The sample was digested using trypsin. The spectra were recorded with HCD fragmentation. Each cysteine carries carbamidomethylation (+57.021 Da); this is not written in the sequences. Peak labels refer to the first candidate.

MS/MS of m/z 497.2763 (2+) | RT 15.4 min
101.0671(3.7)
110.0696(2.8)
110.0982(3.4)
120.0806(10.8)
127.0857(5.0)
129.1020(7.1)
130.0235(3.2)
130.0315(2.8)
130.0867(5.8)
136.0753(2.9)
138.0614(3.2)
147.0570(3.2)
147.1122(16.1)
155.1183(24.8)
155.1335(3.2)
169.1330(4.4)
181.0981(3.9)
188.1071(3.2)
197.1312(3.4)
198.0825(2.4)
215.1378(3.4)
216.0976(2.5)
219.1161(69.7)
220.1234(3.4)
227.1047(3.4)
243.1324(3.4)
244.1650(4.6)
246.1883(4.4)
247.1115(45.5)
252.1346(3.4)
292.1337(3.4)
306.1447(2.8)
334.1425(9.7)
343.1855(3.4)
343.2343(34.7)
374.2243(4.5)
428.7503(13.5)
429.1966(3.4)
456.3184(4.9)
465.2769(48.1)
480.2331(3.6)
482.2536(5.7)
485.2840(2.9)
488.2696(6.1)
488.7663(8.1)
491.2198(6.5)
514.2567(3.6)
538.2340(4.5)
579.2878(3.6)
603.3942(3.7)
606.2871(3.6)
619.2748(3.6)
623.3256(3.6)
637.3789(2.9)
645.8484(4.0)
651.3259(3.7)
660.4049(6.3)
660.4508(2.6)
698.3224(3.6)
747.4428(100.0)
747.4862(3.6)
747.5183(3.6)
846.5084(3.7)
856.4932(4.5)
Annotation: y1 (147.1122) | y3 (343.2343) | y4 (456.3184) | y5 (603.3942) | y6 (660.4049) | y7 (747.4428) | y7++ (374.2243) | y8 (846.5084) | b2 (247.1115) | b3 (334.1425) | b5 (538.2340) | b6 (651.3259) | y1-H2O (129.1020) | y1-NH3 (130.0867) | a2 (219.1161) | a3 (306.1447) | a6 (623.3256) | prec-CH4SO++ (465.2769) | prec-H2O++ (488.2696) | prec-NH3++ (488.7663) | imm. F (120.0806)
Best candidate: M[Oxidation]VSGFIPVK [near certain, 99%]
Neutral mass: 992.538 Da
Residues the ladder does not order: P7-V8